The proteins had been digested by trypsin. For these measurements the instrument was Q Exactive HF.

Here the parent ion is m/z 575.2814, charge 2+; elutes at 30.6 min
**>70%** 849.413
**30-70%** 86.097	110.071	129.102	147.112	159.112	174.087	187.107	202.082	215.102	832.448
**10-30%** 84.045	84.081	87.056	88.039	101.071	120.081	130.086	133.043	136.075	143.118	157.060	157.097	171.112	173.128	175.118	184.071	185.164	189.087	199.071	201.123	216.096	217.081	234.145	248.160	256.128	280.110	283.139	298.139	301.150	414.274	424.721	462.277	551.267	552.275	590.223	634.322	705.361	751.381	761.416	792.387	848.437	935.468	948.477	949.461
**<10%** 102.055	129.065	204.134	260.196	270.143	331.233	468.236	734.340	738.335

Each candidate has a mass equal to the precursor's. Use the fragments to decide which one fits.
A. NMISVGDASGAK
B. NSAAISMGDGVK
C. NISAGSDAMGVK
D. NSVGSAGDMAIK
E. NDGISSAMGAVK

D
In terms of matched b and y ions, the counts are 1 for A, 3 for B, 1 for C, 11 for D and 1 for E.

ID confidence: 0.99
Peak labels: 84.081 imm K-NH3, 86.097 imm L/I, 87.056 a1, 88.039 imm D, 129.102 y1-H2O, 130.086 y1-NH3, 147.112 y1, 174.087 a2, 184.071 b2-H2O, 202.082 b2, 216.096 int GSA, 260.196 y2, 283.139 b3-H2O, 301.150 b3, 331.233 y3, 462.277 y4, 634.322 y6, 705.361 y7, 792.387 y8, 849.413 y9, 948.477 y10